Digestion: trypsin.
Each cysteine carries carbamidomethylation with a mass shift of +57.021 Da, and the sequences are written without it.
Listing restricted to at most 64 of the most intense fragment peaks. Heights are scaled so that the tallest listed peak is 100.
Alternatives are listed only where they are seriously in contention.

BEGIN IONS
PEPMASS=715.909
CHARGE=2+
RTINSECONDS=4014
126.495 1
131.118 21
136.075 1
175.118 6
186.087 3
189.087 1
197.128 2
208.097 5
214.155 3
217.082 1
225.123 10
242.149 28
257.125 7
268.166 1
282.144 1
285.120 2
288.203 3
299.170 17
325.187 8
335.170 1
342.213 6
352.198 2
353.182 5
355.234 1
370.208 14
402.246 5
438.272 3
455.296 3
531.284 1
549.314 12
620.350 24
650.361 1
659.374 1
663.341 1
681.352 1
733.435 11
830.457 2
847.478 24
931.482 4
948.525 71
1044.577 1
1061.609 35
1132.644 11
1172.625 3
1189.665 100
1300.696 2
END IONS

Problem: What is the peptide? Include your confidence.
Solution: LQGAITNLAFNIR
Assignment confidence: 99%

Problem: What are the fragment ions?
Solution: 175.118 y1; 288.203 y2; 402.246 y3; 549.314 y4; 620.350 y5; 733.435 y6; 847.478 y7; 948.525 y8; 1061.609 y9; 1132.644 y10; 1189.665 y11; 242.149 b2; 299.170 b3; 370.208 b4; 830.457 y7-NH3; 1044.577 y9-NH3; 1300.696 y12-NH3; 650.361 y12-H2O²⁺; 225.123 b2-NH3; 282.144 b3-NH3; 352.198 b4-H2O; 353.182 b4-NH3; 681.352 b7-NH3; 214.155 a2; 342.213 a4; 186.087 internal QG; 257.125 internal QGA

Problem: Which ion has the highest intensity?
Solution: That peak, m/z 1189.665, is y11: the last 11 residues (GAITNLAFNIR), charge 1+.

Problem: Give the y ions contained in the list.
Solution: y1, y2, y3, y4, y5, y6, y7, y8, y9, y10 and y11.